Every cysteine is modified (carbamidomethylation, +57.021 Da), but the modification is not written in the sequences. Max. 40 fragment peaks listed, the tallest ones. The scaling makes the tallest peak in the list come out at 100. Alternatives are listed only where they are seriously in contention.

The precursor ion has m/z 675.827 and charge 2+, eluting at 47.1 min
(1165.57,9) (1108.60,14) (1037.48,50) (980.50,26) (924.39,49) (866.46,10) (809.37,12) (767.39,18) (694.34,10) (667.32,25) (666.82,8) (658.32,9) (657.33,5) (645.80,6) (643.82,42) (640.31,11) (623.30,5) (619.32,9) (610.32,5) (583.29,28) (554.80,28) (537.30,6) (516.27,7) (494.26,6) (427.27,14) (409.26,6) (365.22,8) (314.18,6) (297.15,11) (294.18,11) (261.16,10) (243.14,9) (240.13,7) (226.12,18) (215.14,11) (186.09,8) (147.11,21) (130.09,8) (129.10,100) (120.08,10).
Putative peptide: ANKLDDAEEAFK, 99%
Molecular formula: C58H91N15O22
Matched intensity: 63%
Cleavages seen: 10 of 11
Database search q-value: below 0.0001
Residues the ladder does not order: A7-E8
Peak labels:
120.08 → immonium F
129.10 → y1-H2O
130.09 → y1-NH3
147.11 → y1
186.09 → b2
294.18 → y2
297.15 → b3-NH3
314.18 → b3
365.22 → y3
409.26 → b4-H2O
427.27 → b4
494.26 → y4
583.29 → y10++
640.31 → y11++
666.82 → p-H2O++
667.32 → p-NH3++
694.34 → y6
809.37 → y7
924.39 → y8
1037.48 → y9
1165.57 → y10
Likely interfering peptide: IEKNVTEYLNK (2+), giving y2 261.16, y4 537.30, y6 767.39, y7 866.46, y8 980.50, y9 1108.60

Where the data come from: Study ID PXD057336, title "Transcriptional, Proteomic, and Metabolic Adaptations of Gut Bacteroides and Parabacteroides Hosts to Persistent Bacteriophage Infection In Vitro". The digestion used trypsin. Instrument: Orbitrap Exploris 480 (fragmentation by HCD).